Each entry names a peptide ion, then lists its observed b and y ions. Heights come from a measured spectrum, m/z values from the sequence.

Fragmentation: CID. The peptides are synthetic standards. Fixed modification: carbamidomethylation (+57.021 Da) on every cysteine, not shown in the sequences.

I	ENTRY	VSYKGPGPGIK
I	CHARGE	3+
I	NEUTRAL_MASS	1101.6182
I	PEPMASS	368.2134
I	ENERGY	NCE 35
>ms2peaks
147.113 (1) = y1+; 159.113 (6) = y3++; 187.108 (8) = b2+; 207.639 (1) = y4++; 236.150 (1) = y5++; 239.637 (1) = b4++;
260.197 (1) = y2+; 268.147 (1) = b5++; 284.676 (1) = y6++; 313.187 (2) = y7++; 316.674 (1) = b6++; 317.218 (1) = y3+;
345.184 (1) = b7++; 350.171 (1) = b3+; 377.235 (3) = y8++; 393.711 (1) = b8++; 414.271 (1) = y4+; 422.222 (1) = b9++;
458.766 (70) = y9++; 471.293 (1) = y5+; 478.266 (1) = b4+; 478.764 (1) = b10++; 502.282 (100) = y10++; 535.287 (1) = b5+;
568.345 (1) = y6+; 625.367 (3) = y7+; 632.340 (1) = b6+; 689.362 (1) = b7+; 753.462 (1) = y8+; 786.414 (1) = b8+;
843.436 (1) = b9+

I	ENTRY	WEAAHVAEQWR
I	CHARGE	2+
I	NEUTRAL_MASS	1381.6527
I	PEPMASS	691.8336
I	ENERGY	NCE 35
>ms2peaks
298.135 (2) = b5++; 316.129 (16) = b2+; 345.172 (5) = y5++; 361.198 (11) = y2+; 383.188 (1) = b7++; 387.166 (23) = b3+;
458.203 (7) = b4+; 463.236 (38) = y7++; 489.257 (62) = y3+; 498.754 (13) = y8++; 534.273 (78) = y9++; 595.262 (45) = b5+;
598.794 (30) = y10++; 618.299 (44) = y4+; 689.337 (1) = y5+; 694.331 (1) = b6+; 765.368 (32) = b7+; 788.405 (100) = y6+;
894.410 (27) = b8+; 925.464 (99) = y7+; 996.501 (37) = y8+; 1022.469 (9) = b9+; 1067.538 (40) = y9+; 1196.581 (4) = y10+;
1208.548 (13) = b10+

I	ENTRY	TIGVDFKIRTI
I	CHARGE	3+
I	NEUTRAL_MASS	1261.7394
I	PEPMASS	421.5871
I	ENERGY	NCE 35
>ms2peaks
132.102 (1) = y1+; 195.129 (1) = y3++; 215.139 (7) = b2+; 233.150 (1) = y2+; 272.160 (1) = b3+; 315.719 (1) = y5++;
371.229 (1) = b4+; 381.213 (1) = b7++; 389.251 (11) = y3+; 389.253 (11) = y6++; 437.755 (1) = b8++; 446.766 (1) = y7++;
486.256 (3) = b5+; 496.300 (1) = y8++; 502.335 (1) = y4+; 515.806 (1) = b9++; 524.811 (100) = y9++; 566.330 (1) = b10++;
581.353 (3) = y10++; 630.430 (1) = y5+; 633.324 (1) = b6+; 761.419 (1) = b7+; 777.498 (1) = y6+; 874.503 (1) = b8+;
892.525 (1) = y7+

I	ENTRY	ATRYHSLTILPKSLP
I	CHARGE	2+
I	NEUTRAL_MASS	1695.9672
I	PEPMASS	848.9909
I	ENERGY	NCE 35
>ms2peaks
316.187 (1) = y3+; 329.193 (1) = b3+; 384.255 (1) = y7++; 415.219 (1) = b7++; 444.282 (1) = y4+; 465.743 (1) = b8++;
492.257 (1) = b4+; 522.285 (3) = b9++; 541.334 (12) = y5+; 578.827 (6) = b10++; 603.366 (2) = y11++; 627.354 (2) = b11++;
629.315 (4) = b5+; 654.419 (6) = y6+; 684.898 (1) = y12++; 691.401 (5) = b12++; 734.917 (27) = b13++; 762.948 (2) = y13++;
767.503 (3) = y7+; 791.459 (100) = b14++; 829.432 (6) = b7+; 868.550 (1) = y8+; 930.479 (3) = b8+; 981.634 (1) = y9+;
1043.563 (15) = b9+; 1068.666 (2) = y10+; 1156.647 (63) = b10+; 1205.725 (1) = y11+; 1253.700 (1) = b11+; 1368.789 (1) = y12+;
1381.795 (1) = b12+; 1468.827 (1) = b13+; 1524.890 (1) = y13+; 1581.911 (1) = b14+

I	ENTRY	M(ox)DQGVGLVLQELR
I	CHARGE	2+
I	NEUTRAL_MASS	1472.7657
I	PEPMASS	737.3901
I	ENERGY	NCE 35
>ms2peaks
263.070 (3) = b2+; 288.203 (8) = y2+; 391.128 (11) = b3+; 417.246 (16) = y3+; 448.150 (7) = b4+; 513.819 (1) = y9++;
542.330 (4) = y10++; 545.304 (35) = y4+; 547.218 (23) = b5+; 604.240 (4) = b6+; 606.359 (10) = y11++; 658.388 (65) = y5+;
663.872 (3) = y12++; 717.324 (10) = b7+; 757.457 (35) = y6+; 816.392 (32) = b8+; 870.541 (8) = y7+; 927.562 (100) = y8+;
929.476 (15) = b9+; 1026.631 (10) = y9+; 1057.535 (8) = b10+; 1083.652 (27) = y10+; 1186.577 (5) = b11+; 1211.711 (4) = y11+;
1299.661 (9) = b12+; 1326.738 (3) = y12+

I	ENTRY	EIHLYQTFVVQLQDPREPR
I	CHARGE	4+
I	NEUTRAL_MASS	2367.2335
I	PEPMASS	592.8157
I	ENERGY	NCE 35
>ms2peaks
175.119 (1) = y1+; 201.111 (1) = y3++; 218.794 (1) = y5+++; 243.134 (1) = b2+; 247.142 (1) = b4++; 257.137 (1) = y6+++;
272.172 (7) = y2+; 299.823 (1) = y7+++; 327.688 (45) = y5++; 328.674 (3) = b5++; 337.517 (1) = y8+++; 380.193 (3) = b3+;
380.204 (3) = y9+++; 385.201 (6) = y6++; 392.703 (1) = b6++; 401.214 (1) = y3+; 413.226 (15) = y10+++; 443.227 (5) = b7++;
446.249 (14) = y11+++; 449.230 (27) = y7++; 495.272 (8) = y12+++; 505.773 (21) = y8++; 516.761 (34) = b8++; 528.955 (6) = y13+++;
557.315 (38) = y4+; 566.295 (25) = b9++; 569.802 (35) = y9++; 571.641 (3) = y14+++; 615.830 (8) = b10++; 619.336 (60) = y10++;
654.368 (4) = y5+; 656.340 (1) = b5+; 656.683 (1) = b16+++; 663.690 (1) = y16+++; 668.870 (100) = y11++; 679.859 (10) = b11++;
699.697 (1) = b17+++; 709.376 (1) = y17+++; 736.401 (12) = b12++; 742.404 (14) = y12++; 769.395 (1) = y6+; 784.399 (3) = b6+;
792.928 (6) = y13++; 800.430 (7) = b13++; 857.944 (7) = b14++; 885.446 (7) = b7+; 897.454 (1) = y7+; 906.470 (1) = b15++;
984.521 (1) = b16++; 1010.538 (1) = y8+; 1032.515 (9) = b8+; 1063.561 (1) = y17++; 1097.568 (1) = b18++; 1120.103 (1) = y18++;
1131.583 (7) = b9+; 1230.652 (1) = b10+; 1358.710 (1) = b11+

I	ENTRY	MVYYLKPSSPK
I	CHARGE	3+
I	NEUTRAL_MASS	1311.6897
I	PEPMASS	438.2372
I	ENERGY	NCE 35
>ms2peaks
147.113 (1) = y1+; 166.102 (1) = y3++; 231.116 (8) = b2+; 244.166 (1) = y2+; 258.145 (2) = y5++; 322.192 (1) = y6++;
331.198 (1) = y3+; 378.734 (1) = y7++; 394.180 (1) = b3+; 399.715 (1) = b6++; 448.241 (1) = b7++; 460.266 (5) = y8++;
491.757 (1) = b8++; 515.282 (5) = y5+; 535.273 (1) = b9++; 541.798 (100) = y9++; 557.243 (1) = b4+; 583.799 (1) = b10++;
591.332 (29) = y10++; 643.377 (1) = y6+; 670.327 (1) = b5+; 756.461 (1) = y7+; 798.422 (1) = b6+; 895.475 (1) = b7+;
919.525 (1) = y8+; 1069.539 (1) = b9+